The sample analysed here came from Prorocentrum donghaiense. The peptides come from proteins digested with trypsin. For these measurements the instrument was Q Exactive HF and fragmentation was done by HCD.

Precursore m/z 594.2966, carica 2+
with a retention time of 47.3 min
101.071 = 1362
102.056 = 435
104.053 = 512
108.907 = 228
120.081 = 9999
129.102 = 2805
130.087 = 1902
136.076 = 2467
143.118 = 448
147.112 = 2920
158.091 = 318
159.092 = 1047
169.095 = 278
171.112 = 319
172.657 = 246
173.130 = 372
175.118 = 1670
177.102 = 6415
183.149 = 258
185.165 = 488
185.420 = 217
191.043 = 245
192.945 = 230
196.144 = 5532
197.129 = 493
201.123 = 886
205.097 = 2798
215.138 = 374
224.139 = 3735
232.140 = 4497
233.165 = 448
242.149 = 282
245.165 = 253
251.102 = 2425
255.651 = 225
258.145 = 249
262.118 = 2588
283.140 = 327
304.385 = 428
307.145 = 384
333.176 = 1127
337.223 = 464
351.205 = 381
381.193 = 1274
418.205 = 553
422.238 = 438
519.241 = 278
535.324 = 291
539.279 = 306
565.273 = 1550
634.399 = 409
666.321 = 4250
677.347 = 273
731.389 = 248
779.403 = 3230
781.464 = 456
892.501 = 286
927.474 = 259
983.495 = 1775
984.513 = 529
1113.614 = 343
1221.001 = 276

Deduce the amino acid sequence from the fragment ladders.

Converting the precursor at m/z 594.2966 (2+) to neutral mass gives 1186.579 Da.

Here is the y series, read from the C-terminus and starting from water plus a proton (19.018):
y1 175.118: +156.100 = R
y2 232.140: +57.022 = G
y? 418.205: +186.065 = possibly W, or A + D, or E + G
y? 565.273: +147.068 = F
y? 666.321: +101.048 = T
y? 779.403: +113.082 = L/I
y? 983.495: +204.092 = possibly F + G
Spacing between the final y ion and MH+: 204.09 = possibly F + G

b ions, from the N-terminus, starting at a proton (1.007):
b2 205.097: +204.090 = possibly F + G
b3 262.118: +57.021 = G

From b 262.118, y 779.403 and the neutral mass: 147.07 = F

Combined: (204.090 Da)GFLTF(186.065 Da)GR. These steps give only the mass of each gap. I and L are not distinguished.

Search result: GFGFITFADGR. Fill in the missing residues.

204.090 = GF (calculated 204.090)
186.065 = AD (calculated 186.064)
The peptide's calculated mass is 1186.577 Da.

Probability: 99%
Annotated peaks: 120.081: immonium F | 158.091: y1-NH3+ | 175.118: y1+ | 177.102: a2+ | 197.129: internal IT-H2O | 205.097: b2+ | 215.138: internal IT | 232.140: y2+ | 262.118: b3+ | 283.140: y5++ | 418.205: y4+ | 565.273: y5+ | 666.321: y6+ | 779.403: y7+ | 983.495: y9+